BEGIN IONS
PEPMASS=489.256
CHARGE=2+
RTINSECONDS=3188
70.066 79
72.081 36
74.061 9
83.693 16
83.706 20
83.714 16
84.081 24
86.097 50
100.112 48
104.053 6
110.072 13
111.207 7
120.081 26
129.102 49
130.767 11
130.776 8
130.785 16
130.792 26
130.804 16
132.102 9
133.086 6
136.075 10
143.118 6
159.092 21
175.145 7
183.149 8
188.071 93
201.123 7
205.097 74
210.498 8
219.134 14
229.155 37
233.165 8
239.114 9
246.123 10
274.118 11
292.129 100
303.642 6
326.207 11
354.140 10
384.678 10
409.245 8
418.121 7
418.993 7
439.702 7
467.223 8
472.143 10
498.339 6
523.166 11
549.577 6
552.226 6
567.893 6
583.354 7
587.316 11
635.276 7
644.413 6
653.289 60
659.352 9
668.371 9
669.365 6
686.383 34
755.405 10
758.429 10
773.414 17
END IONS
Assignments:
72.081	V immonium
74.061	T immonium
84.081	K-NH3 immonium
159.092	W immonium
205.097	y1
274.118	y2-H2O
292.129	y2
587.316	b6
668.371	b7-H2O
686.383	b7
755.405	b8-H2O
773.414	b8
Top candidate: KSTVNGVSW, highly likely, 90%
Modifications: none
Formula: C43H68N12O14
Calculated monoisotopic mass: 976.4978 Da
Matched intensity: 29%
Bond coverage: 3 of 8
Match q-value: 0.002
Protein: Nuclear receptor coactivator 3 (NCOA3, Q9Y6Q9)
Position in protein: 175-183
Species: Homo sapiens
Neutral mass: 976.497 Da
Stretches of unproven order: K1-G6
Probably mixed in: THDLEGPPL (2+, m/z 489.75): y1 132.102, y2 229.155, b2 239.114, y3 326.207, b3 354.140, b4 467.223, b6 653.289

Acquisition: The specimen is from Homo sapiens. Sample conditions: material: lung tumor tissue; clinical group: non-small cell lung carcinoma; extract: MHC class I immunoprecipitation (W6/32), eluted peptides. The peptides were measured without protease digestion. Instrument for these spectra: orbitrap.